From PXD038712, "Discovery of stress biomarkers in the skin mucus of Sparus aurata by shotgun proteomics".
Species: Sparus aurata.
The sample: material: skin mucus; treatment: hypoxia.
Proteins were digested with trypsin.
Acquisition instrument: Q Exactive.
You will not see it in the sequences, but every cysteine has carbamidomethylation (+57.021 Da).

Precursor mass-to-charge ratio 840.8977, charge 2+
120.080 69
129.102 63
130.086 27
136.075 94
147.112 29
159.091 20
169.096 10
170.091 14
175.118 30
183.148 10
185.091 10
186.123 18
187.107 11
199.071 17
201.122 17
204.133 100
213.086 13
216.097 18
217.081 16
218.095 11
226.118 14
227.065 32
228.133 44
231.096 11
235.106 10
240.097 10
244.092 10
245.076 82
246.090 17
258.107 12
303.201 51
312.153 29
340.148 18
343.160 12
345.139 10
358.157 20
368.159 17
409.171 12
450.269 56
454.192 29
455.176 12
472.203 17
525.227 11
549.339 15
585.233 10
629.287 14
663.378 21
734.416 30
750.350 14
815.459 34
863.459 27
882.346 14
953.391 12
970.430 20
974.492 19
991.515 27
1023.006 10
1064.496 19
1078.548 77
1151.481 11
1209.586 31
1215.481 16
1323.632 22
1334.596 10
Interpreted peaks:
- y1 +K, 147.112
- y2 +G, 204.133
- y3 +V, 303.201
- y4 +F, 450.269
- y5 +V, 549.339
- y6 +N, 663.378
- y7 +A, 734.416
- y8 +E, 863.459
- y9 +Q, 991.515
- y10 +S, 1078.548
- y11 +M, 1209.586
- y12 +N, 1323.632
- b2 +ED, 245.076
- b3 +I, 358.157
- b4 +N, 472.203
- y1-H2O, 129.102
- y1-NH3, 130.086
- y2-H2O, 186.123
- y2-NH3, 187.107
- y9-NH3, 974.492
- b2-H2O, 227.065
- b3-H2O, 340.148
- b4-H2O, 454.192
- b4-NH3, 455.176
- b5-H2O, 585.233
- a2, 217.081
- internal SQ, 216.097
- internal NM-CO, 218.095
- internal IN, 228.133
- internal QE-H2O, 240.097
- internal NM, 246.090
- internal QE, 258.107
- internal DIN, 343.160
- internal SQE, 345.139
- immonium F, 120.080
Candidate: EDINMSQEANVFVGK [firm]
PTMs: none; Molecular formula: C71H113N19O26S; Theoretical neutral mass: 1679.7825 Da; Precursor mass error: -1.0 ppm; Explained intensity: 67%; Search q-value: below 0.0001; Order not fixed by the main ion series: E1-D2